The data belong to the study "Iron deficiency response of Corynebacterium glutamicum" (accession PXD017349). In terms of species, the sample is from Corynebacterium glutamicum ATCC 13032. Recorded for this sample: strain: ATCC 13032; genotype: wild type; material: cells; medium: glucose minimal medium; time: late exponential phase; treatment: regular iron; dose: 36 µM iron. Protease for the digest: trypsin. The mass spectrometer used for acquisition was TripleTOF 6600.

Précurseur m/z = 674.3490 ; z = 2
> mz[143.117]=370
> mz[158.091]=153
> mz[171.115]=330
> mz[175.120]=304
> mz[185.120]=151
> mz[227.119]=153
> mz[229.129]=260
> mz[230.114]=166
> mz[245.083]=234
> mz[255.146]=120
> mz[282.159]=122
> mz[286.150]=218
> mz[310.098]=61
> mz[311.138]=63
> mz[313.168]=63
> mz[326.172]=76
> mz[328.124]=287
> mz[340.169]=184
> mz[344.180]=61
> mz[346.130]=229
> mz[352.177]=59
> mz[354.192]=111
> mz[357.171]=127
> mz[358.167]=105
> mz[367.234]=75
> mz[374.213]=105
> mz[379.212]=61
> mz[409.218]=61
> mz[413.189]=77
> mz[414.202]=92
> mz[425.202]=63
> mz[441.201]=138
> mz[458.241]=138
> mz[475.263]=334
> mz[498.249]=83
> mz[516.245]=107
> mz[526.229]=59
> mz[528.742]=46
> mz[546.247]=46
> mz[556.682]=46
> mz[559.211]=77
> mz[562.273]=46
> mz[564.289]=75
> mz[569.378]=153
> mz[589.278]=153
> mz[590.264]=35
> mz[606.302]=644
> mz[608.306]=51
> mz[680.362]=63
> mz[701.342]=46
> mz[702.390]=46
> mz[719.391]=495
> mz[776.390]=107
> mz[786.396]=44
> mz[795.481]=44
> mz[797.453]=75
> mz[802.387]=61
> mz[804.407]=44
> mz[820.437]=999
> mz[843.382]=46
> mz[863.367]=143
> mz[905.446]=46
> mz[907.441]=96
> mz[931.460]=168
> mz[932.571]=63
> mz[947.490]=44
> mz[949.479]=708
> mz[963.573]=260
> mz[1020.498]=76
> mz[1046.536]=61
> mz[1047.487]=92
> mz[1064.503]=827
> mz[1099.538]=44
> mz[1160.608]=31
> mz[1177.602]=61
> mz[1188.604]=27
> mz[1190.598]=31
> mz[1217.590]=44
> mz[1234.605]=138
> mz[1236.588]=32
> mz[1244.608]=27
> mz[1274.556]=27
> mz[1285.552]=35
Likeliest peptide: LGIDETLMTQAR (0.99)
Molecular formula: C56H98N16O20S
Precursor error: -2.2 ppm
Share of listed intensity explained: 56%
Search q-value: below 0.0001
Organism: Corynebacterium glutamicum
Observed mass: 1346.683 Da
Peak annotations:
a2 143.117
y1-17 158.091
b2 171.115
y1 175.120
y2-17 229.129
internal-TQ 230.114
internal-ETL-18 326.172
internal-ETL 344.180
y3 374.213
y4-17 458.241
y4 475.263
y5-17 589.278
y5 606.302
y6 719.391
y7 820.437
y8-18 931.460
y8 949.479
y9-17 1047.487
y9 1064.503
y10 1177.602
y11-17 1217.590
y11 1234.605